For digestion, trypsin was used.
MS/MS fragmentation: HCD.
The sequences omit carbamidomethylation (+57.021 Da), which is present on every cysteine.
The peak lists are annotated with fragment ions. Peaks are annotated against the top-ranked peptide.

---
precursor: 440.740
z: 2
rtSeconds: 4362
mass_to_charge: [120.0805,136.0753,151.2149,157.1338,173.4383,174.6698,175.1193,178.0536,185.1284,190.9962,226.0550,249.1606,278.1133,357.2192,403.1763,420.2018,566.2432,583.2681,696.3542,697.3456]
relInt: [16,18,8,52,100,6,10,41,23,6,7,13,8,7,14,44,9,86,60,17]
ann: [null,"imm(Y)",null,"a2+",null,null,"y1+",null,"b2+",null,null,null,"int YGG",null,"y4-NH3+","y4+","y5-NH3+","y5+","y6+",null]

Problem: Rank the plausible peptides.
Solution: ALLYGGMR
Confidence: secure, 99%
Could also be: none